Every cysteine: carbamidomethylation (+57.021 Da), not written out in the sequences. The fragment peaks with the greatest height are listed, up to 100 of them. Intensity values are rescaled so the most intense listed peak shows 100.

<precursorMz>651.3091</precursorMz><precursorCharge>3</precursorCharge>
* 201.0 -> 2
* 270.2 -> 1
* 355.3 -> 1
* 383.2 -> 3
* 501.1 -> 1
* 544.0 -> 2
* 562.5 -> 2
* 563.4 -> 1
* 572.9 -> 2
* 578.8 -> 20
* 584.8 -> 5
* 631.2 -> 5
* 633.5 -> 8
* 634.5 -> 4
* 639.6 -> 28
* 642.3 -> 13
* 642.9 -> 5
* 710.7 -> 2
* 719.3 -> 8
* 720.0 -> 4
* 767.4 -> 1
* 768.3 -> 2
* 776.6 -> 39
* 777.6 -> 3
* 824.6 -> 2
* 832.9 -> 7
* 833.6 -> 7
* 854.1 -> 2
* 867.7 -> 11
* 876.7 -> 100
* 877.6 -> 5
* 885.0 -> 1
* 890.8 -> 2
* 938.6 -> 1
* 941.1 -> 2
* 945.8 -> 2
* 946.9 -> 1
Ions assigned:
m/z 201.0: b(2)
m/z 383.2: b(4)-H2O
m/z 578.8: y(15)-H2O+++
m/z 584.8: y(15)+++
m/z 631.2: b(11)++
m/z 719.3: y(12)++
m/z 776.6: y(13)++
m/z 832.9: y(14)++
m/z 867.7: y(15)-H2O++
m/z 876.7: y(15)++
Interpretation: AESINSTYEHQTSYVSK[Label:13C(6)15N(2)]
P(correct): 0.90
PTMs: a heavy SILAC label on K17; Chemical formula: C77[13C]6H126N20[15N]2O32; Matched intensity: 66%; Backbone bonds with an ion: 5 of 16; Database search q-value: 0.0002; Protein: Anthranilate/para-aminobenzoate synthase component I (pabB, A0A0H3K7H3); Location: 91-107; Species: Staphylococcus aureus

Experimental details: The biological material was derived from Staphylococcus aureus subsp. aureus str. Newman. Sample conditions: strain: Newman; material: cells; medium: chemically defined medium without methionine; treatment: methionine addition after methionine deprivation; dose: 10 mM methionine. Protease for the digest: trypsin. Fragment m/z values are accurate only to about 0.5.